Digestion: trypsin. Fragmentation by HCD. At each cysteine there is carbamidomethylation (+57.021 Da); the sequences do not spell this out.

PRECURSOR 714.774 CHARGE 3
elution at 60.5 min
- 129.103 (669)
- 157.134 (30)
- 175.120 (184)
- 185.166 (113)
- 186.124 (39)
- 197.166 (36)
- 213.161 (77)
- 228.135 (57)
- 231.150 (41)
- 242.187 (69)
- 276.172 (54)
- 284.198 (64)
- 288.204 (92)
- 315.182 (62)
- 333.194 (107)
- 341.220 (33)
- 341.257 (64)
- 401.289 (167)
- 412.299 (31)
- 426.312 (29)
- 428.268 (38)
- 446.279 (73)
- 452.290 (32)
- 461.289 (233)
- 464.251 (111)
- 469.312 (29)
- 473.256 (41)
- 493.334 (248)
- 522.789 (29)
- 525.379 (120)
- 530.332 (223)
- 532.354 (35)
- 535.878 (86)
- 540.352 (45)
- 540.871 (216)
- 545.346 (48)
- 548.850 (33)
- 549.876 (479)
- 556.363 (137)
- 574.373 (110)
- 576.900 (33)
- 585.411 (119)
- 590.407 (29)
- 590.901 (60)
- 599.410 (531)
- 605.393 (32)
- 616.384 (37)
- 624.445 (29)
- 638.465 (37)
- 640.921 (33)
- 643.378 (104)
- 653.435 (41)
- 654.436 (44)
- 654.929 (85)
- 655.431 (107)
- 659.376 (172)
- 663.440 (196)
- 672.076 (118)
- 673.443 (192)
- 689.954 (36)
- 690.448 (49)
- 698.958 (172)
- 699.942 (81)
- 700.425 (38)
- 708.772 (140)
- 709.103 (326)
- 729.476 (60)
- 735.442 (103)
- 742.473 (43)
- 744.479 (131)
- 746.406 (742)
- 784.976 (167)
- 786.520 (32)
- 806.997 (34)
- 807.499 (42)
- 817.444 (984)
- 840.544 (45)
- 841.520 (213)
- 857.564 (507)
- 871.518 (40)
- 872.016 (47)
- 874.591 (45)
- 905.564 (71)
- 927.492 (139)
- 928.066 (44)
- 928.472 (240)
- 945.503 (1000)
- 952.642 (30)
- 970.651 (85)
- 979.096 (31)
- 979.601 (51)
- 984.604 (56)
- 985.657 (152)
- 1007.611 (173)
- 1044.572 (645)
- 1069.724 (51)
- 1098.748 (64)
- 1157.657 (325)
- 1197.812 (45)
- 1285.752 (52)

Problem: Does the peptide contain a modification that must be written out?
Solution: Modifications to report: none.

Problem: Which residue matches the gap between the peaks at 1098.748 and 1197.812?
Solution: Observed 99.064, residue mass 99.068, matched to valine (V).

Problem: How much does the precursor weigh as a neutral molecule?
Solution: Mass (neutral) 2141.300 Da, computed as (m/z − 1.00728) × 3.

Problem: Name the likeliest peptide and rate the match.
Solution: KGFKLVALKLVQASEELLR (confidence 99%)

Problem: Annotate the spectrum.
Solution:
- 175.120: y1+
- 185.166: int LV-CO
- 186.124: b2+
- 213.161: int LV
- 228.135: int VQ
- 231.150: b4++
- 242.187: int KL
- 276.172: int FK
- 284.198: int LVA
- 288.204: y2+
- 315.182: b3-H2O+
- 333.194: b3+
- 341.220: int LVQ
- 341.257: int KLV
- 401.289: y3+
- 426.312: int ALKL
- 446.279: int GFKL
- 461.289: b4+
- 464.251: y8-H2O++
- 469.312: int KLVQ
- 473.256: y8++
- 493.334: b9++
- 522.789: y9++
- 530.332: y4+
- 540.871: b10-H2O++
- 549.876: b10++
- 556.363: b5-H2O+
- 574.373: b5+
- 590.407: b11-H2O++
- 590.901: b11-NH3++
- 599.410: b11++
- 643.378: y11++
- 654.436: b12-H2O++
- 654.929: b12-NH3++
- 655.431: b6-H2O+
- 659.376: y5+
- 663.440: b12++
- 672.076: y18+++
- 673.443: b6+
- 689.954: b13-H2O++
- 690.448: b13-NH3++
- 698.958: b13++
- 708.772: prec-H2O+++
- 709.103: prec-NH3+++
- 735.442: y13++
- 742.473: b14++
- 744.479: b7+
- 746.406: y6+
- 784.976: y14++
- 806.997: b15++
- 807.499: b15++ 13C
- 817.444: y7+
- 840.544: b8-NH3+
- 841.520: y15++
- 857.564: b8+
- 871.518: b16++
- 872.016: b16++ 13C
- 905.564: y16++
- 927.492: y8-H2O+
- 928.066: b17++
- 928.472: y8-NH3+
- 945.503: y8+
- 979.096: y17++
- 979.601: y17++ 13C
- 984.604: b18++
- 985.657: b9+
- 1007.611: y18++
- 1044.572: y9+
- 1098.748: b10+
- 1157.657: y10+
- 1197.812: b11+
- 1285.752: y11+